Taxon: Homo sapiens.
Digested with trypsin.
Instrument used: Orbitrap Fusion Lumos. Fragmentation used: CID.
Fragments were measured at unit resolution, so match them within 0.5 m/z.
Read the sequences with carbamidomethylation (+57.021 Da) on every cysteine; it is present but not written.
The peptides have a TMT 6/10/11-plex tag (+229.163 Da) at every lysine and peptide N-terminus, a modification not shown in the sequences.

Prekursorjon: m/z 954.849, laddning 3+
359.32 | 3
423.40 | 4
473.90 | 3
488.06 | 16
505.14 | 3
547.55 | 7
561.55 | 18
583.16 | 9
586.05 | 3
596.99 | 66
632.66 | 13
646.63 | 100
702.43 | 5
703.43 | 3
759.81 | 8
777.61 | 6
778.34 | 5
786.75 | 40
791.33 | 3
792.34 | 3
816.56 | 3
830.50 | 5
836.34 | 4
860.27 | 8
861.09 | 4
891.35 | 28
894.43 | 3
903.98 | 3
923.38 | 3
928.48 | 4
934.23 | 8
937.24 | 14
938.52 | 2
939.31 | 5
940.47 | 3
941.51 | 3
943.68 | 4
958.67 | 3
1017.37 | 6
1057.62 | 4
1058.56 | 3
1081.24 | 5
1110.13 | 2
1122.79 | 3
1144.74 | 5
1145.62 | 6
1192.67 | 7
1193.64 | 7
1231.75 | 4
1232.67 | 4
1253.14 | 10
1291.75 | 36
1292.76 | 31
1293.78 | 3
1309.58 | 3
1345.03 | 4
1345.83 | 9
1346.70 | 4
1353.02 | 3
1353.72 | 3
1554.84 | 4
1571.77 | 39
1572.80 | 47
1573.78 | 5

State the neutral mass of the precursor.
2861.525 Da, from (m/z − 1.00728) × 3.

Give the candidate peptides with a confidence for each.
EKEEFAVPENSSVQQTLELAR
Estimated probability: 99%

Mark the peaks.
702.43: y6, 830.50: y7, 958.67: y8, 1057.62: y9, 1144.74: y10, 1231.75: y11, 1345.83: y12, 1571.77: y14, 786.75: y14^2, 423.40: b3^2, 561.55: b5^2, 1192.67: b6, 596.99: b6^2, 1291.75: b7, 646.63: b7^2, 816.56: b10^2, 1081.24: b15^2, 941.51: y8-NH3, 488.06: b4^2 or y4, 1253.14: y20^2 or b18^2, 1058.56: y9 iso1, 1292.76: b7 iso1, 1346.70: y12 iso1, 1572.80: y14 iso1